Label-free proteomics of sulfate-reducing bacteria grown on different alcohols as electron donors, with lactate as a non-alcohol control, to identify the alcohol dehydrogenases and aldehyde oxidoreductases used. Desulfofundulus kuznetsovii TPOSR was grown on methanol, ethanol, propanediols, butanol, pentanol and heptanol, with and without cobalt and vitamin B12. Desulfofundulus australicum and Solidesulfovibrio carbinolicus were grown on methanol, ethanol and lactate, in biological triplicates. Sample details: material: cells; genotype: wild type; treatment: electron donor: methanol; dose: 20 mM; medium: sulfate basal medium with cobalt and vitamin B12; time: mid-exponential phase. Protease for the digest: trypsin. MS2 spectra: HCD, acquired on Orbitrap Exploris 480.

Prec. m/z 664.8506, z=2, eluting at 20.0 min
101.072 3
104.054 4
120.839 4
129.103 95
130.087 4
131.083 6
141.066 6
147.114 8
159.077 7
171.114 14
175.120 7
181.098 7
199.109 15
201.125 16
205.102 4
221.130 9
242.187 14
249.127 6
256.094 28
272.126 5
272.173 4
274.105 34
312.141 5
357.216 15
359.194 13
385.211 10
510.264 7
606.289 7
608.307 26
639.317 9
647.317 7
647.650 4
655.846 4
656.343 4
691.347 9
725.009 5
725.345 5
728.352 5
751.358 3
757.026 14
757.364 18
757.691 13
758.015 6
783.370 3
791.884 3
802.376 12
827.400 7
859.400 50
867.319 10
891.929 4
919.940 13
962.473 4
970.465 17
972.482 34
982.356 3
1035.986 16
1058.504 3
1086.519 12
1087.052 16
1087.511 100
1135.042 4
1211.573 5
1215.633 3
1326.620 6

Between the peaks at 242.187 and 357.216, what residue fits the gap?
Between the peaks lies a gap of 115.029, matching aspartate (D), for which the residue mass is 115.027.

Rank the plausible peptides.
* LKDLGYEYATR: very strong, 99%

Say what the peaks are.
175.120 (y1) | 242.187 (b2) | 357.216 (b3) | 608.307 (y10 2+) | 639.317 (y5) | 655.846 (precursor-H2O 2+) | 656.343 (precursor-H2O 2+ isotope) | 802.376 (y6) | 859.400 (y7) | 972.482 (y8) | 1087.511 (y9)

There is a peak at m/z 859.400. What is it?
Assignment for m/z 859.400: y7, i.e. the last 7 residues (GYEYATR), charge 1+.

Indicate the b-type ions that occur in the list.
b2 and b3.

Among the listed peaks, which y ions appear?
y1, y5, y6, y7, y8, y9 and y10.

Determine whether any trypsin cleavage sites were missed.
Total missed: 1 (after K2).